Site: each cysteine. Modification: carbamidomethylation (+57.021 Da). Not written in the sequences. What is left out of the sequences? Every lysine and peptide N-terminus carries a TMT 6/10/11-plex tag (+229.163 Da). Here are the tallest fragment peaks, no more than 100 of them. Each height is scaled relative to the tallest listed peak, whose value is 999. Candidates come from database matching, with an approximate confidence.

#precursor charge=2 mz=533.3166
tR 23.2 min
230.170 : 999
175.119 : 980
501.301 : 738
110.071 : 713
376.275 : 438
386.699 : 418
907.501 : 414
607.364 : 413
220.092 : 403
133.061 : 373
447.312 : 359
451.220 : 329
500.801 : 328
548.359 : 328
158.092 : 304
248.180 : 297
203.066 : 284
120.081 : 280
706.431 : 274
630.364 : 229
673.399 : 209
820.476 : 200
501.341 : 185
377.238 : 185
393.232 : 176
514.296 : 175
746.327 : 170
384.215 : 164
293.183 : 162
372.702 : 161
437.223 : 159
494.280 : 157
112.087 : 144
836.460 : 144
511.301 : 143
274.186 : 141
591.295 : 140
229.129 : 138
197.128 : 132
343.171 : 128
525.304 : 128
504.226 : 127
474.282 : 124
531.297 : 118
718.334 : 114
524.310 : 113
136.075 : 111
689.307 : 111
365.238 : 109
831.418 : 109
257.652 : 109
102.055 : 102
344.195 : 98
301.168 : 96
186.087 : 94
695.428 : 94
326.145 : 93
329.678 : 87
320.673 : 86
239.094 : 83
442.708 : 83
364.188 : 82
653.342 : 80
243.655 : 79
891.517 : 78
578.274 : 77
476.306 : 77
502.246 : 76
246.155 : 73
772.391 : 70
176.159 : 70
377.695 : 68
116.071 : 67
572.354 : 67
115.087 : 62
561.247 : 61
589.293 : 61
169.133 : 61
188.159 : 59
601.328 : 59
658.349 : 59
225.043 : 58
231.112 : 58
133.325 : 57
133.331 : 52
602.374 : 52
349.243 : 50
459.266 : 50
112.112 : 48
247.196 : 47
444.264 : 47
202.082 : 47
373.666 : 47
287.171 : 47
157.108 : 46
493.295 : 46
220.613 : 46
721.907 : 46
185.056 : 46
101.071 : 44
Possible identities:
#1 YTLVNAR | 98%
Elemental formula: C45[13C]4H81N12[15N]O13
Peptide ends: one end was not made by the enzyme
Stretches of unproven order: none
Identified fragments: 175.119 is y1, 246.155 is y2, 459.266 is y4, 572.354 is y5, 673.399 is y6, 393.232 is b1, 494.280 is b2, 607.364 is b3, 706.431 is b4, 820.476 is b5, 891.517 is b6, 157.108 is y1-18, 158.092 is y1-17, 229.129 is y2-17, 343.171 is y3-17, 365.238 is a1, 524.310 is precursor-18^2+, 112.087 is imm. R-17, 136.075 is imm. Y, 230.170 is cleaved tag

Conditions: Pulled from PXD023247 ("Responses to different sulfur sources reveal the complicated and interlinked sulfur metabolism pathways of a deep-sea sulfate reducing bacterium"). The material is from Oceanidesulfovibrio marinus. Experimental condition: run type: fraction series; strain: CS1; material: cells. The protease here was trypsin. Which instrument and fragmentation? Q Exactive Plus and HCD.